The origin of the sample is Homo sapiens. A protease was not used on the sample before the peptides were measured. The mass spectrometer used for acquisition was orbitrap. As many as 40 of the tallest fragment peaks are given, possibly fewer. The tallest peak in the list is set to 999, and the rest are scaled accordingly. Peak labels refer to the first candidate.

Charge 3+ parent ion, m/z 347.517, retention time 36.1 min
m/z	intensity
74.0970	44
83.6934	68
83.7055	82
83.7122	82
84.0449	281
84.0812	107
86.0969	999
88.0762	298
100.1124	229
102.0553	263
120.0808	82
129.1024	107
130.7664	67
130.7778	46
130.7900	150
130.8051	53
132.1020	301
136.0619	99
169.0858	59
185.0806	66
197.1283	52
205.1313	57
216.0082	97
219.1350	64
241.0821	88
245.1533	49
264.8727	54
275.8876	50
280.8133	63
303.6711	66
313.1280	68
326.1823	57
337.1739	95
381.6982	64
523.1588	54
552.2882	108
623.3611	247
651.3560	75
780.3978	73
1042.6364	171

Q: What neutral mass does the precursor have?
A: Result 1039.529 Da; calc: (m/z − 1.00728) × 3.

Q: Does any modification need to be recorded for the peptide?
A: No reportable modification.

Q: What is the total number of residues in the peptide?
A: 9 residues.

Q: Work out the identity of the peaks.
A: y1 +L 132.1020, b5 552.2882, b6 +V 651.3560, b6^2+ 326.1823, b7 +E 780.3978, b7-H2O^2+ 381.6982, a6 623.3611, imm. E-H2O 84.0449, imm. K-NH3 84.0812, imm. L/I 86.0969, imm. E 102.0553

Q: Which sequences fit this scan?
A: KHSQAVEEL
Estimated probability: 99%